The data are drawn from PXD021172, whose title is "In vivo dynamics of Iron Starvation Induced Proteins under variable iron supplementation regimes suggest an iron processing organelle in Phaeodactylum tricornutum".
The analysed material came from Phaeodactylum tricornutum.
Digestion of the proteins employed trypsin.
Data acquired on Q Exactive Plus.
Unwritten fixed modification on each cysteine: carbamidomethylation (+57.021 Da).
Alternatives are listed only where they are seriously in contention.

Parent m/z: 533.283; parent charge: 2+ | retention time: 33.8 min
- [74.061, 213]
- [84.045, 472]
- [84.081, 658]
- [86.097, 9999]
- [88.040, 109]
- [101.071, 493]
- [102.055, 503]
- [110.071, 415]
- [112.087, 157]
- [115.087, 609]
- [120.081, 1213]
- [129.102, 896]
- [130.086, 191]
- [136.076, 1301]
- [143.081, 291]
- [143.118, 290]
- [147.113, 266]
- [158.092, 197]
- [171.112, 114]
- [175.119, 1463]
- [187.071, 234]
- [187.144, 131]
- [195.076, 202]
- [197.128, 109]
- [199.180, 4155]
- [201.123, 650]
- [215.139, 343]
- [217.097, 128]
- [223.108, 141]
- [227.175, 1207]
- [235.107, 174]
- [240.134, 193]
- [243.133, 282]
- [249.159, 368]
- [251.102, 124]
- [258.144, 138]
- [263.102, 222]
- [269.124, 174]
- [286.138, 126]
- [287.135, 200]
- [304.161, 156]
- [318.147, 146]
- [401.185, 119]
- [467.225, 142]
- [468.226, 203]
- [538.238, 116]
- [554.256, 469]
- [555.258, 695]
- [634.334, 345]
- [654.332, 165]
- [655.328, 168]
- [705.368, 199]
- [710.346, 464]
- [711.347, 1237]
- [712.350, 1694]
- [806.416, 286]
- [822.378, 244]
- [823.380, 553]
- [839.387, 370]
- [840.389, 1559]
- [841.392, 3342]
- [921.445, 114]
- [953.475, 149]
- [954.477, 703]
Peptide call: LLEGVSYER
Posterior probability: 99%
Matched intensity: 53%
Protein: Large ribosomal subunit protein uL6 alpha-beta domain-containing protein (PHATRDRAFT_19025, B7FUB2)
Location: 141-149
Taxon: Phaeodactylum tricornutum
Observed mass: 1064.551 Da
Order taken from the database: G4-V5
Peaks accounted for:
86.097: imm L/I
199.180: a2
175.119: y1
136.076: imm Y
227.175: b2
102.055: imm E
84.045: imm E-H2O
554.256: y4
710.346: y6
839.387: y7
215.139: int(LE-CO)
243.133: int(LE)
187.071: int(EG)
468.226: y8-NH3(2+)
287.135: y2-NH3
158.092: y1-NH3
112.087: imm R-NH3
304.161: y2
467.225: y3
223.108: int(SY-CO)
286.138: int(EGV)
251.102: int(SY)